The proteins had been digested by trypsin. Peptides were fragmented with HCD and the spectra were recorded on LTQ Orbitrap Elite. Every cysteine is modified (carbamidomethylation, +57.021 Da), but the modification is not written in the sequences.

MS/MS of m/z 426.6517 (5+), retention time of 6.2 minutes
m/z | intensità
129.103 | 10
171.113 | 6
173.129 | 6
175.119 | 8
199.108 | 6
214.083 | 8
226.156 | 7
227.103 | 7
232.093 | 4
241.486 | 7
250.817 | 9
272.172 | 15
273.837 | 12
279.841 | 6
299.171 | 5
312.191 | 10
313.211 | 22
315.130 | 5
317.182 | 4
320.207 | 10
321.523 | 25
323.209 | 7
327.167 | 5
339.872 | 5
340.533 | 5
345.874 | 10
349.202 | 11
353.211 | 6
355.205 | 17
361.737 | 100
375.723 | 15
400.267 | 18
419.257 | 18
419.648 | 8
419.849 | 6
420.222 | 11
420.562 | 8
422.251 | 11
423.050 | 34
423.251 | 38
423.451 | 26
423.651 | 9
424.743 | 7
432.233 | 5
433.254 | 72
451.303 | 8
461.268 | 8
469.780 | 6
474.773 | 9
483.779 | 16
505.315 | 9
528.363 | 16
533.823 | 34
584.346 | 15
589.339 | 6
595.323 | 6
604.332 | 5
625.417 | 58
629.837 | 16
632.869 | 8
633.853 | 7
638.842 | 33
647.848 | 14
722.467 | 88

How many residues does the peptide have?
Peptide length = 19 residues.

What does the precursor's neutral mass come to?
The neutral mass is 2128.222 Da, from (m/z − 1.00728) × 5.

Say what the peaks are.
175.119 = y1 +R, 272.172 = y2 +P, 400.267 = y3 +K, 528.363 = y4 +K, 625.417 = y5 +P, 722.467 = y6 +P, 361.737 = y6^2+, 505.315 = y9^2+ +SSI, 533.823 = y10^2+ +G, 584.346 = y11^2+ +T, 632.869 = y12^2+ +P, 422.251 = y12^3+, 313.211 = b2 +RR, 320.207 = b5^2+ +PTK, 433.254 = b7^2+ +PE, 321.523 = b8^3+ +P, 355.205 = b9^3+ +T, 604.332 = b11^2+ +GS, 647.848 = b12^2+ +S, 432.233 = b12^3+, 424.743 = b7-17^2+, 595.323 = b11-18^2+, 638.842 = b12-18^2+, 423.050 = p-18^5+, 423.251 = p-17^5+, 171.113 = PT-28 internal, 199.108 = PT internal, 214.083 = GSS-18 internal, 226.156 = KP internal, 227.103 = PE internal, 232.093 = GSS internal, 323.209 = PPK internal, 451.303 = PPKK internal, 423.451 = p-17^5+ M+1, 423.651 = p-17^5+ M+2

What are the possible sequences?
1) RRPTKPEPTGSSIPPKKPR 99%

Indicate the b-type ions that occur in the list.
b2, b5, b7, b8, b9, b11 and b12.

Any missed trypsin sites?
Yes; the enzyme missed 2, after R1 and K16.

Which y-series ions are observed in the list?
y1, y2, y3, y4, y5, y6, y9, y10, y11 and y12.